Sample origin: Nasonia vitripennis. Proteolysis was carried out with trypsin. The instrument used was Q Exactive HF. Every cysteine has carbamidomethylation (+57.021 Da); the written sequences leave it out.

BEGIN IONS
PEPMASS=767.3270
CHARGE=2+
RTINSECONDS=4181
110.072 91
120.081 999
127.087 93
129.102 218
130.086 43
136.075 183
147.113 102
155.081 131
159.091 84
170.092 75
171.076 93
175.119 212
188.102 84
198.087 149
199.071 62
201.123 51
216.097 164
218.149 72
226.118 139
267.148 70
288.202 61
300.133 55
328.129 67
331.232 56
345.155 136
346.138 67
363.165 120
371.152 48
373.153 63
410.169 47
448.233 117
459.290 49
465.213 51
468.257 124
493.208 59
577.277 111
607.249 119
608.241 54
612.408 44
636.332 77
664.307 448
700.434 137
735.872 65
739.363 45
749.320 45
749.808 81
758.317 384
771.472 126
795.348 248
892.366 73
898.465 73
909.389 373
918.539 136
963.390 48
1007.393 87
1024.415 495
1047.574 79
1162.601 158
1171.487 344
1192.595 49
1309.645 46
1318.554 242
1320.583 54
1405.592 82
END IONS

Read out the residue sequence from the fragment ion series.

Precursor (2+) at m/z 767.3270: neutral mass 1532.639 Da.

y-ion series, C-terminus onward, starting at 19.018 (water plus a proton):
y1 175.119: +156.101 = R
y2 288.202: +113.083 = L/I
y3 448.233: +160.031 = C(+57.02)
y4 577.277: +129.044 = E
y5 664.307: +87.030 = S
y6 795.348: +131.041 = M
y7 909.389: +114.041 = N
y8 1024.415: +115.026 = D
y9 1171.487: +147.072 = F
y10 1318.554: +147.067 = F
y11 1405.592: +87.038 = S
Beyond the last y ion, up to the whole peptide (MH+): 128.05 = Q

For the b series, read from the N-terminus and start from a proton (1.007):
b2 216.097: +215.090 = a mass that would fit N + T, or Q + S
b3 363.165: +147.068 = F

We match the spectrum to QSFFDNMSECIR, calculated mass 1532.639 Da. The mass differences alone cannot distinguish L from I.

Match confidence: very strong
Assignments: 120.081 (F immonium), 175.119 (y1+), 188.102 (a2+), 198.087 (b2-H2O+), 199.071 (b2-NH3+), 216.097 (b2+), 288.202 (y2+), 345.155 (b3-H2O+), 346.138 (b3-NH3+), 363.165 (b3+), 410.169 (internal FFD), 448.233 (y3+), 493.208 (b4-NH3+), 577.277 (y4+), 607.249 (b5-H2O+), 664.307 (y5+), 758.317 (precursor-H2O++), 795.348 (y6+), 892.366 (y7-NH3+), 909.389 (y7+), 1007.393 (y8-NH3+), 1024.415 (y8+), 1171.487 (y9+), 1318.554 (y10+), 1405.592 (y11+)
Likely also present: GPAM(ox)DEFAGALQLAK (2+, m/z 767.88): 147.113 (y1+), 155.081 (b2+), 218.149 (y2+), 226.118 (b3+), 331.232 (y3+), 373.153 (b4+), 459.290 (y4+), 700.434 (y7+), 771.472 (y8+), 918.539 (y9+), 963.390 (b10+), 1047.574 (y10+), 1162.601 (y11+), 1309.645 (y12+)